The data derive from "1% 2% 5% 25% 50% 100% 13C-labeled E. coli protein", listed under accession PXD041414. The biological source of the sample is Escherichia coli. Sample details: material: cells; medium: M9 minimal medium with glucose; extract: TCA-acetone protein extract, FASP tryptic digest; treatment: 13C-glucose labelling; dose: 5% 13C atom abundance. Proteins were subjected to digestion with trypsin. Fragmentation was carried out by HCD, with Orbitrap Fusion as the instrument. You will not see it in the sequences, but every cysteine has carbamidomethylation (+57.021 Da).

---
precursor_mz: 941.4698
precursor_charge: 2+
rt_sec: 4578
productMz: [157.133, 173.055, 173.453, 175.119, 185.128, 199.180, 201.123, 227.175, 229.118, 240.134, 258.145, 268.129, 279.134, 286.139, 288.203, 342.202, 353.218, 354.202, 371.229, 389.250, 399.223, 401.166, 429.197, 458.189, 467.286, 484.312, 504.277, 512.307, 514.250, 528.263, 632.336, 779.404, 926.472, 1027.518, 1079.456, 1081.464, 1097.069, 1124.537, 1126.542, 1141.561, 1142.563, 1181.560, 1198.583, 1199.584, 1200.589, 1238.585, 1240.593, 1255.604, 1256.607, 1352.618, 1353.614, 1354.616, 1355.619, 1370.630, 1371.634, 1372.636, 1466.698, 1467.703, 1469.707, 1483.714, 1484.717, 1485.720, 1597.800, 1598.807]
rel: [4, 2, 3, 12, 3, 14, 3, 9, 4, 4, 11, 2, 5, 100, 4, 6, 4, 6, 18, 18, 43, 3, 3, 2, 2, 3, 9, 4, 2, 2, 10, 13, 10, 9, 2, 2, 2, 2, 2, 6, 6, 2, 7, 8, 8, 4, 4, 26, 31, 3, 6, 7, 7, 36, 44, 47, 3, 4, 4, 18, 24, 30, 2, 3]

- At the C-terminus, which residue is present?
  The residue is arginine (R).

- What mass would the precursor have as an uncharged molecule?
  1880.925 Da, found by subtracting 1.00728 from the m/z and multiplying the difference by 2.

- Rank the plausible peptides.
  1. GDIIIDGGNTFFQDTIR [99%]

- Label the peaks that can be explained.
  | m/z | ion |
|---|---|
| 175.119 | y(1) +R |
| 288.203 | y(2) +I |
| 389.250 | y(3) +T |
| 504.277 | y(4) +D |
| 632.336 | y(5) +Q |
| 779.404 | y(6) +F |
| 926.472 | y(7) +F |
| 1027.518 | y(8) +T |
| 1141.561 | y(9) +N |
| 1198.583 | y(10) +G |
| 1255.604 | y(11) +G |
| 1370.630 | y(12) +D |
| 1483.714 | y(13) +I |
| 173.055 | b(2) +GD |
| 286.139 | b(3) +I |
| 399.223 | b(4) +I |
| 512.307 | b(5) +I |
| 1124.537 | y(9)-NH3 |
| 1181.560 | y(10)-NH3 |
| 1238.585 | y(11)-NH3 |
| 1352.618 | y(12)-H2O |
| 1353.614 | y(12)-NH3 |
| 1466.698 | y(13)-NH3 |
| 268.129 | b(3)-H2O |
| 258.145 | a(3) |
| 371.229 | a(4) |
| 484.312 | a(5) |
| 199.180 | int. II-CO |
| 201.123 | int. DI-CO |
| 227.175 | int. II |
| 229.118 | int. DI |
| 342.202 | int. DII |
| 1142.563 | y(9) M+1 |
| 1199.584 | y(10) M+1 |
| 1200.589 | y(10) M+2 |
| 1256.607 | y(11) M+1 |
| 1354.616 | y(12)-NH3 M+1 |
| 1355.619 | y(12)-NH3 M+2 |
| 1371.634 | y(12) M+1 |
| 1372.636 | y(12) M+2 |
| 1467.703 | y(13)-NH3 M+1 |
| 1484.717 | y(13) M+1 |
| 1485.720 | y(13) M+2 |

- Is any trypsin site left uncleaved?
  No site was missed.

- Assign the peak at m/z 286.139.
  m/z 286.139 corresponds to b(3), i.e. the first 3 residues (GDI), charge 1+.

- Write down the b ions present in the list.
  b2, b3, b4 and b5.